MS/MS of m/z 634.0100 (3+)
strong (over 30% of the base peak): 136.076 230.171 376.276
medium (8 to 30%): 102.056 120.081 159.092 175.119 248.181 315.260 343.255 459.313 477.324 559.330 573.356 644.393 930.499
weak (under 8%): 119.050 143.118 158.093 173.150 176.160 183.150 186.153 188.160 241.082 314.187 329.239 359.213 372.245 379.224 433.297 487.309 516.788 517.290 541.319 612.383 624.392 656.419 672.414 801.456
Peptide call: [TMT6plex]-EISLEEYVANM[Oxidation]K[TMT6plex], probability 99%
Mods: a TMT 6/10/11-plex tag on the N-terminus, oxidation on M11 and a TMT 6/10/11-plex tag on K12
Error: +0.9 ppm
Share of listed intensity explained: 61%
Bonds covered: 6 of 11
Source protein: Histidine kinase/HSP90-like ATPase domain-containing protein (EMIHUDRAFT_449776, R1D521)
Taxon: Emiliania huxleyi
Observed mass: 1899.008 Da
Order not fixed by the main ion series: I2-S3, Y7-M11
Fragment matches: 102.06 is imm E; 136.08 is imm Y; 230.17 is cleaved tag; 359.21 is b1; 376.28 is y1; 459.31 is y2-CH4SO; 541.32 is b3-H2O; 559.33 is b3; 573.36 is y3-CH4SO; 644.39 is y4-CH4SO; 672.41 is b4; 801.46 is b5; 930.50 is b6

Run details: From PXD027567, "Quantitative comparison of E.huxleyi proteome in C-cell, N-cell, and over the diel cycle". In terms of species, the sample is from Emiliania huxleyi. Proteins were digested with trypsin. MS instrument: Q Exactive HF | fragmentation: HCD.